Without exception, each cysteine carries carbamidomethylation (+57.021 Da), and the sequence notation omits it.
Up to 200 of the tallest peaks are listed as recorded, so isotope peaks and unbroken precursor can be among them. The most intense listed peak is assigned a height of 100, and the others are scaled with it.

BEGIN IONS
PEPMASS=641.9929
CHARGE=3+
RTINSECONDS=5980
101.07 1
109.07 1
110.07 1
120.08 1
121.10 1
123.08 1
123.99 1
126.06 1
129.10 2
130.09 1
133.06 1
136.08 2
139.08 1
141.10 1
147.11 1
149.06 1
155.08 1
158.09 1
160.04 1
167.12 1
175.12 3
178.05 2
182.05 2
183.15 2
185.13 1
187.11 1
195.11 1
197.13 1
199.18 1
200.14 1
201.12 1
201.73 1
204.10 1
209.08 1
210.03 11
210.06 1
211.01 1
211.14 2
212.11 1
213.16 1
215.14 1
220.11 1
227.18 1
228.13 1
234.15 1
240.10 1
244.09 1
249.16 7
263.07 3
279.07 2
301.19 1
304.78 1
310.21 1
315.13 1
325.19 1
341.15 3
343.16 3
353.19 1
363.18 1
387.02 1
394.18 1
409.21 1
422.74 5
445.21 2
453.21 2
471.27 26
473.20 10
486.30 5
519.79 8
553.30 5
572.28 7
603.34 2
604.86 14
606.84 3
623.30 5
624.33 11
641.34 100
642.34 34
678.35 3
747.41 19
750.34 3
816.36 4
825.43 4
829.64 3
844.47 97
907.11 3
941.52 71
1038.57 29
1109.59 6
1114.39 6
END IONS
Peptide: DM(+15.99)PIVQDAPPPGGFPTIR - 99%
Formula: C86H134N22O26S
Mass error: +0.4 ppm
Explained intensity: 55%
Bond coverage: 9 of 17
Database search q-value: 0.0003
Organism: Chlamydomonas reinhardtii
Neutral mass: 1922.957 Da
Order not shown by the fragments: D1-M2, P3-I4, Q6-A8, G12-F14, P15-I17
Labelled peaks:
Q immonium: 101.07
F immonium: 120.08
int PG: 155.08
y1-NH3+: 158.09
int PP-CO: 167.12
y1+: 175.12
int PI-CO: 183.15
int PP: 195.11
int TI-H2O: 197.13
int VQ-CO: 200.14
int PI: 211.14
int IV: 213.16
int TI: 215.14
int VQ: 228.13
int QD: 244.09
b2+: 263.07
int PIV: 310.21
int QDA: 315.13
int VQD: 343.16
y8++: 422.74
a4+: 445.21
y9++: 471.27
b4+: 473.20
y4+: 486.30
y10++: 519.79
int PIVQD: 553.30
b5+: 572.28
y7+: 747.41
y8+: 844.47
y9+: 941.52
y10+: 1038.57

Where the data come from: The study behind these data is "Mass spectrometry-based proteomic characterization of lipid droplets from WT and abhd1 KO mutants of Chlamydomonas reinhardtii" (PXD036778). Sample from Chlamydomonas reinhardtii. Sample details: material: isolated lipid droplets; treatment: nitrogen starvation; genotype: abhd1-1 knockout. Proteolytic enzyme: trypsin. Tandem mass spectra were obtained on Q Exactive HF.